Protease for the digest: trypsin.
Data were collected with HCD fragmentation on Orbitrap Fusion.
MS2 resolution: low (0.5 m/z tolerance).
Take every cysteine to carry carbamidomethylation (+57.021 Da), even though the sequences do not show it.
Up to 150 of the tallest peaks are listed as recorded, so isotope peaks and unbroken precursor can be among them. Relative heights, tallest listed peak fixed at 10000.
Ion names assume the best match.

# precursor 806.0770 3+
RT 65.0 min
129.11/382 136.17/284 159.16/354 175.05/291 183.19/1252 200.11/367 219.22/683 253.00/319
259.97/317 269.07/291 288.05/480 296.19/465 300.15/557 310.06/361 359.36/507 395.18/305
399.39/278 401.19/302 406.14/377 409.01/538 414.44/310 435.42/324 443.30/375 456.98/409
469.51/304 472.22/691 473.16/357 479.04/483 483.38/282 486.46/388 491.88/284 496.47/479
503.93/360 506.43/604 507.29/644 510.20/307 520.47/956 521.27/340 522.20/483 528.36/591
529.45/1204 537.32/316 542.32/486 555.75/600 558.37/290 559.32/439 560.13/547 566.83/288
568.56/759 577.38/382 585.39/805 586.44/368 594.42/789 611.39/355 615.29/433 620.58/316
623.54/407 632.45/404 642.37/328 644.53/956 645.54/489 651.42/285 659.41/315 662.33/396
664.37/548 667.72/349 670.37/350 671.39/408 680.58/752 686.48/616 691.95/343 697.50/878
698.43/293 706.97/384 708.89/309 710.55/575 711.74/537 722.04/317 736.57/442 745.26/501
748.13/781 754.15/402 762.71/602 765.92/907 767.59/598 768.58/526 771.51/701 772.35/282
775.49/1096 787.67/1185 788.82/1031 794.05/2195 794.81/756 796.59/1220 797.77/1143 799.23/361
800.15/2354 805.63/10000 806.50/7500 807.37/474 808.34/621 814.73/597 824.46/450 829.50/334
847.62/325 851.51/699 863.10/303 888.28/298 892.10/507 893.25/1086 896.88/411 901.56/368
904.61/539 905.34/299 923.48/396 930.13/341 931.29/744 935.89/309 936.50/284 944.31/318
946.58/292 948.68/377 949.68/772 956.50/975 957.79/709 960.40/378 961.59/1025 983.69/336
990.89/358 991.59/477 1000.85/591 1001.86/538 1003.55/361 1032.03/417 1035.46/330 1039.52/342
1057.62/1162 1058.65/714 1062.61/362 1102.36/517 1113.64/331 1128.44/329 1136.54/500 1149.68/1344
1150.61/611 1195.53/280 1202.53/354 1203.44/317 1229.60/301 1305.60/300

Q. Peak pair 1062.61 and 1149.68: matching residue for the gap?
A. Difference 87.07, in line with serine (S) (residue mass 87.03).

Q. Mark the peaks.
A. 529.45 b10++, 585.39 b5, 586.44 b5 M+1, 642.37 b6, 644.53 y6, 645.54 y6 M+1, 680.58 y13++, 771.51 b7, 772.35 b7 M+1, 775.49 y7, 800.15 precursor-H2O+++, 888.28 y17++, 904.61 y8, 956.50 b9, 961.59 y9, 1057.62 b10, 1058.65 b10 M+1, 1062.61 y10, 1149.68 y11, 1150.61 y11 M+1

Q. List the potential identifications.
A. TRDIVGEGQTPISTGEMGDAILR
Confidence: very high, 99%

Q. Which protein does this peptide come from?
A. 3-isopropylmalate dehydrogenase (leuB, A0AAX3WA53), residues 340 to 362.

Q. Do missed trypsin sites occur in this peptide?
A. The missed-cleavage count is 1, with no cut after R2.

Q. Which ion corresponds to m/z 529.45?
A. The peak at m/z 529.45 is b10++: the first 10 residues (TRDIVGEGQT), charge 2+.

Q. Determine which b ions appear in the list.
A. b5, b6, b7, b9 and b10.